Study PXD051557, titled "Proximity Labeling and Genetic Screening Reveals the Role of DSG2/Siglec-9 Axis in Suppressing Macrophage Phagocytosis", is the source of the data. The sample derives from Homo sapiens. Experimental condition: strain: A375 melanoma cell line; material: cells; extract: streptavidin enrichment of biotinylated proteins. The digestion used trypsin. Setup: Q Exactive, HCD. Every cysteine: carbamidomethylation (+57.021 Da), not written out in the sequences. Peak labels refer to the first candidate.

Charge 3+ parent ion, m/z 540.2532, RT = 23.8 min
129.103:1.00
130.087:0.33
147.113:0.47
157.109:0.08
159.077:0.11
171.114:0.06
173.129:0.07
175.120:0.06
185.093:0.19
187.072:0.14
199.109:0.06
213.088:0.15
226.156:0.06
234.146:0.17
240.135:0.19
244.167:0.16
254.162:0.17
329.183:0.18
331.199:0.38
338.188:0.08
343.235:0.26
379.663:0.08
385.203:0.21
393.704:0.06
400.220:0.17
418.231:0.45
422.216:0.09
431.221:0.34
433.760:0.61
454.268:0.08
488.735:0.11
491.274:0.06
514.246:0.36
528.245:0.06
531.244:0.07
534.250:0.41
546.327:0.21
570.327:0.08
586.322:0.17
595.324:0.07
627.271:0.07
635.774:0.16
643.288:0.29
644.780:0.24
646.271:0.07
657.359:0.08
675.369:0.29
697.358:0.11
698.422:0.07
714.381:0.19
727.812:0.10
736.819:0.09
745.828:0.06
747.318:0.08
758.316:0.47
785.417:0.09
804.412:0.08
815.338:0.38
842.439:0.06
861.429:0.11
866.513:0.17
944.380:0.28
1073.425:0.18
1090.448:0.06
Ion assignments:
y1: 147.113
y2: 234.146
y3: 331.199
y4: 418.231
y5: 546.327
y6: 675.369
y6++: 338.188
y7: 804.412
y8: 861.429
y8++: 431.221
y9++: 488.735
b2: 254.162
b3: 385.203
b4: 514.246
b5: 643.288
b6: 758.316
b6++: 379.663
b7: 815.338
b8: 944.380
b9: 1073.425
b11++: 644.780
b13++: 736.819
y1-H2O: 129.103
y1-NH3: 130.087
y4-H2O: 400.220
y6-H2O: 657.359
y6-H2O++: 329.183
y7-H2O++: 393.704
y8-H2O++: 422.216
b11-H2O++: 635.774
b13-H2O++: 727.812
precursor-H2O+++: 534.250
int(GE-CO): 159.077
int(SP): 185.093
int(GE): 187.072
Call: RPMEEDGEEKSPSK
How sure: secure, 99%
PTMs: none; Formula: C65H107N19O27S; Theoretical neutral mass: 1617.7305 Da; Mass error: +4.5 ppm; Cleavages seen: 12 of 13; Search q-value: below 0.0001; Organism: Homo sapiens; Neutral mass: 1617.738 Da